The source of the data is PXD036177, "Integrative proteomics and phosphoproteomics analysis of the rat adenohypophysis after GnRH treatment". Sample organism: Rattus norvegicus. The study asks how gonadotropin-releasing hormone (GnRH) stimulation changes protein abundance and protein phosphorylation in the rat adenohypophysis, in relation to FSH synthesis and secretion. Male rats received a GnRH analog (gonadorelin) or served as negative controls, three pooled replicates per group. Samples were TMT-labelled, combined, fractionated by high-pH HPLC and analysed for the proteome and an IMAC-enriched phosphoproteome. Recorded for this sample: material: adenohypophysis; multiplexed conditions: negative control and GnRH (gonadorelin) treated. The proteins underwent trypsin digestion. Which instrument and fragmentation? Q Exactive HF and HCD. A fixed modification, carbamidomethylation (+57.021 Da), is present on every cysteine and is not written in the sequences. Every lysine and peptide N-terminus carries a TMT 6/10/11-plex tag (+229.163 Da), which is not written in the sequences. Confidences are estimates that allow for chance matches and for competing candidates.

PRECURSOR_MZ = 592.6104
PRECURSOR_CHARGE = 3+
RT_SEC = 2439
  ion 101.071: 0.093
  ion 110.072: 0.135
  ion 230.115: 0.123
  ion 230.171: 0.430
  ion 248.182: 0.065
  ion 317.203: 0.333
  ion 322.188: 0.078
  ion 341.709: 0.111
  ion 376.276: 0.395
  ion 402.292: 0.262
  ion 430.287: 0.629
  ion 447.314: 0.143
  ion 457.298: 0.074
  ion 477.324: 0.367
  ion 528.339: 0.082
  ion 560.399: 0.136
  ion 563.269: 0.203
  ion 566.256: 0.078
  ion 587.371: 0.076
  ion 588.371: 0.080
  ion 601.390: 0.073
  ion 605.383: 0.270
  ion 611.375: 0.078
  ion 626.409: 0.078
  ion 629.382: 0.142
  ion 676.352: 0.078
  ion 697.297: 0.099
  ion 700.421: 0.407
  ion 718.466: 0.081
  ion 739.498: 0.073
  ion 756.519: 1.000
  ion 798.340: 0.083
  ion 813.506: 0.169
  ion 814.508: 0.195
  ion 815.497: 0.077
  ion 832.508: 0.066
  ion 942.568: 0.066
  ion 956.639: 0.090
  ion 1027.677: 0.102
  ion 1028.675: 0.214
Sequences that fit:
* DMSISNTTMDEFR: good
PTMs: only the fixed ones | Theoretical neutral mass: 1774.8069 Da | Error: +1.4 ppm | Matched intensity: 19% | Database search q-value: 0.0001 | Source protein: Cullin-3 (Cul3, B5DF89) | Protein positions: 476-488 | Taxon: Rattus norvegicus
Annotated peaks: 230.171: intact tag, 317.203: a1, 322.188: y2, 563.269: b3, 566.256: y4, 676.352: b4, 697.297: y5, 798.340: y6